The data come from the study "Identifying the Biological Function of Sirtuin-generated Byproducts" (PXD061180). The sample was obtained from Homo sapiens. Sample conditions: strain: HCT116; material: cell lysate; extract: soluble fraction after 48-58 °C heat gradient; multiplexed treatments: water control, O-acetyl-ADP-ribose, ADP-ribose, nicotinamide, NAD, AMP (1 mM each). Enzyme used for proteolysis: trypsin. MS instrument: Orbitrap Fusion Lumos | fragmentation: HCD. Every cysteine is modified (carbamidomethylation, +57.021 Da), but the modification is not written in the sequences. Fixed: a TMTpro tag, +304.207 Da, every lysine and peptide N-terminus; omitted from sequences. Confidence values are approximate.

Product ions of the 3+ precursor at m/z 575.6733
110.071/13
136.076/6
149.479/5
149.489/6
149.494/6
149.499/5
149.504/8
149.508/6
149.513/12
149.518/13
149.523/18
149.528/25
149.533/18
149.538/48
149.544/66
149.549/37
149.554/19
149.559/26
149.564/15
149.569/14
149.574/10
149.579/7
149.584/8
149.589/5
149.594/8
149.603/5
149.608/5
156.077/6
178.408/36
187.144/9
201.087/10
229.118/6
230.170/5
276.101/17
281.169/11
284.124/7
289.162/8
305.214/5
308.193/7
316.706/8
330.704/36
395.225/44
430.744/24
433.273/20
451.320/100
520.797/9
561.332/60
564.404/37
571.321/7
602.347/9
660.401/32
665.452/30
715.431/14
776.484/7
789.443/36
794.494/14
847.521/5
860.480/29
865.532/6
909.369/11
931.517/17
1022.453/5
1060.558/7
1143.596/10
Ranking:
1. QQVEAAETIK (secure)
Calculated monoisotopic mass: 1723.9965 Da
Precursor mass error: +0.9 ppm
Matched intensity: 37%
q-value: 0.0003
Source protein: Microtubule-actin cross-linking factor 1, isoforms 6/7 (MACF1, O94854)
Position in protein: 2169-2178
Neutral mass: 1723.998 Da
Stretches of unproven order: none
Fragment matches:
| m/z | ion |
|---|---|
| 305.214 | tag ion |
| 433.273 | b1 |
| 451.320 | y1 |
| 561.332 | b2 |
| 564.404 | y2 |
| 660.401 | b3 |
| 665.452 | y3 |
| 776.484 | y4-H2O |
| 789.443 | b4 |
| 794.494 | y4 |
| 847.521 | y5-H2O |
| 860.480 | b5 |
| 865.532 | y5 |
| 931.517 | b6 |
| 1060.558 | b7 |
| 1143.596 | b8-H2O |